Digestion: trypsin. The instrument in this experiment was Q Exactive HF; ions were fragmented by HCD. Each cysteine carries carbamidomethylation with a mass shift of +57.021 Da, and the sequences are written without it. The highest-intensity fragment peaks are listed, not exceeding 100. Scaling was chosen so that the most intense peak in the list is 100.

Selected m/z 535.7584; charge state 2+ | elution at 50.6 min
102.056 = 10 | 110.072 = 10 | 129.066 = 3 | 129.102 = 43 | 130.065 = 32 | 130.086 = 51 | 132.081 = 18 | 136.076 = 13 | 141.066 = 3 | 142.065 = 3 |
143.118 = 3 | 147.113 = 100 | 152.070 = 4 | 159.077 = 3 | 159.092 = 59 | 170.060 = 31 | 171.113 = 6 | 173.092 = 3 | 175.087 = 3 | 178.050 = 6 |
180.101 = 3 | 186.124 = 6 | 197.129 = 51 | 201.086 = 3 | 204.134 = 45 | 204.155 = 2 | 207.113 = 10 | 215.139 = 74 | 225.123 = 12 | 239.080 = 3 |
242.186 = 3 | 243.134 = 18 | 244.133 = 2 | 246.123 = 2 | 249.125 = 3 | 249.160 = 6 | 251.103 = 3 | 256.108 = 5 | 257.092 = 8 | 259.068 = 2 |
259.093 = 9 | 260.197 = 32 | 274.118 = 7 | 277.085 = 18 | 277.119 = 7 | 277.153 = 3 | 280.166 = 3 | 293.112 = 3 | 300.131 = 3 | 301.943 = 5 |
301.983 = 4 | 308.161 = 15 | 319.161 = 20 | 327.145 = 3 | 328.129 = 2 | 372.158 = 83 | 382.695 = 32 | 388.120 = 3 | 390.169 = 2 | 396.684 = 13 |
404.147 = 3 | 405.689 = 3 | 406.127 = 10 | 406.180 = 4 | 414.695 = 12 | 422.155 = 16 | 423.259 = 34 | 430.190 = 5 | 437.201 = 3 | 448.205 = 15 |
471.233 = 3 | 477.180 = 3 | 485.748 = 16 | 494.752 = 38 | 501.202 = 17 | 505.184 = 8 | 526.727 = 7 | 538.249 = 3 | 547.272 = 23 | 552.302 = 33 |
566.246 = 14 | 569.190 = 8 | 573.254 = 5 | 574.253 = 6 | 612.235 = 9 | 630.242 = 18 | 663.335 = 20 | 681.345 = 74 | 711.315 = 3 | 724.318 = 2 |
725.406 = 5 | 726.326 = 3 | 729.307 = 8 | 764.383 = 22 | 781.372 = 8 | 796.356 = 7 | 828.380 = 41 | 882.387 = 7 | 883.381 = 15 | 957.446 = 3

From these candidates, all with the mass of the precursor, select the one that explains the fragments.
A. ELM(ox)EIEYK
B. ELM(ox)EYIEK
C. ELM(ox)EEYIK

The answer is ELM(ox)EEYIK, option C.

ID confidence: high, 99%
Assigned peaks: 147.113 y1 +K | 260.197 y2 +I | 423.259 y3 +Y | 552.302 y4 +E | 681.345 y5 +E | 828.380 y6 +M(ox) | 414.695 y6++ | 471.233 y7++ +L | 243.134 b2 +EL | 390.169 b3 +M(ox) | 129.102 y1-H2O | 130.086 y1-NH3 | 242.186 y2-H2O | 663.335 y5-H2O | 764.383 y6-CH4SO | 382.695 y6-CH4SO++ | 405.689 y6-H2O++ | 406.180 y6-NH3++ | 225.123 b2-H2O | 372.158 b3-H2O | 501.202 b4-H2O | 630.242 b5-H2O | 102.056 a1 | 215.139 a2 | 249.160 int YI-CO | 259.093 int EE | 277.085 int M(ox)E | 277.153 int YI | 293.112 int EY | 404.147 int EEY-H2O | 406.127 int M(ox)EE | 422.155 int EEY | 569.190 int M(ox)EEY | 136.076 immonium Y